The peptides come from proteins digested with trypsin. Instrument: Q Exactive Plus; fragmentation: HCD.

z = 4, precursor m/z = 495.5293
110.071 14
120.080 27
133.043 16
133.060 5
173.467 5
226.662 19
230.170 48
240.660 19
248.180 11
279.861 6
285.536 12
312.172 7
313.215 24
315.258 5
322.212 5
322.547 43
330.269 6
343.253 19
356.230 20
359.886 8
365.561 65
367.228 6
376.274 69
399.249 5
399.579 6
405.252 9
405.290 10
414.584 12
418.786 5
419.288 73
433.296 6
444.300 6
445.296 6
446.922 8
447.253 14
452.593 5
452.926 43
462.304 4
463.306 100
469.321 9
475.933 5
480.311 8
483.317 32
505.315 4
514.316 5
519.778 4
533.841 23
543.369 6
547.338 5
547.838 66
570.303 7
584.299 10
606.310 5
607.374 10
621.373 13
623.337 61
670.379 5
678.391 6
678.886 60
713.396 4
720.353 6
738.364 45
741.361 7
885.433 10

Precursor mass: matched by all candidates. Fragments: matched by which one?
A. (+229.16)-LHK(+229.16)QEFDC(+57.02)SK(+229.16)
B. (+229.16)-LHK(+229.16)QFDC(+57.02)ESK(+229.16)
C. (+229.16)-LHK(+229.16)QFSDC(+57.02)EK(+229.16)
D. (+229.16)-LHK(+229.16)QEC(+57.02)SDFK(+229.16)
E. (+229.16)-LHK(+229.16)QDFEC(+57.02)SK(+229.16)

A.

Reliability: near certain, 99%
Peaks accounted for:
110.071  Imm-H
120.080  Imm-F
133.043  Imm-C(cam)
230.170  cleaved tag
240.660  b2++
279.861  b3+++
312.172  y3++
315.258  a1
322.547  b4+++
343.253  b1
365.561  b5+++
376.274  y1
414.584  b6+++
419.288  b3++
445.296  y2-H2O
452.926  b7+++
462.304  b2-H2O
463.306  y2
480.311  b2
483.317  b4++
547.838  b5++
606.310  y3-NH3
621.373  b6++
623.337  y3
670.379  b7-NH3++
678.886  b7++
720.353  y4-H2O
738.364  y4
885.433  y5